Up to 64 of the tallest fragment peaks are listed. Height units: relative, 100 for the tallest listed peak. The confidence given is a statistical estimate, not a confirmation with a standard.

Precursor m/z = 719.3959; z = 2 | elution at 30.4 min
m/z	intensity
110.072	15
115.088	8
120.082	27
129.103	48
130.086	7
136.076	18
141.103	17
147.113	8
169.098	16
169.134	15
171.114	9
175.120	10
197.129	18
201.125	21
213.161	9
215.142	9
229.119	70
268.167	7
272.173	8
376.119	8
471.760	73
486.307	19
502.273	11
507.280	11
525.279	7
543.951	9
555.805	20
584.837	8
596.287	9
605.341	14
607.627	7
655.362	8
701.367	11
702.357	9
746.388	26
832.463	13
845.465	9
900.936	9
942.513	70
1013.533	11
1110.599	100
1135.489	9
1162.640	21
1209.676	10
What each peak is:
y1 175.120
y4 486.307
y6 746.388
y7 845.465
y8 942.513
y8(2+) 471.760
y9(2+) 507.280
y10 1110.599
y10(2+) 555.805
y11 1209.676
y11(2+) 605.341
b2 229.119
b11 1162.640
a2 201.125
int. PA-CO 141.103
int. PA 169.098
int. VP-CO 169.134
int. VP 197.129
int. LT 215.142
int. VPA 268.167
Peptide: VEVPAPVMEPLTR [99%]
Modified residues: none
Chemical formula: C64H108N16O19S
Calculated monoisotopic mass: 1436.7697 Da
Error: +5.2 ppm
Matched intensity: 66%
Bond coverage: 9 of 12
Protein: FAD-dependent protein C-terminal domain-containing protein (SAMN02745219_00819, A0A1M6D481)
Location: 237-249
Neutral mass: 1436.777 Da
Order not shown by the fragments: V1-E2, M8-E9, P10-L11

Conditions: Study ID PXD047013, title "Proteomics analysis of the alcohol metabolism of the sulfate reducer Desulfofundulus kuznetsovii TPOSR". Sample: Desulfofundulus sp. TPOSR. Experimental condition: strain: TPOSR (DSM 110707); genome: GCF_011393055.1; material: cells; treatment: lactate (20 mM) as electron donor; time: mid-exponential phase. Peptides were generated by digestion with trypsin. Instrument used: Orbitrap Exploris 480. Fragmentation used: HCD.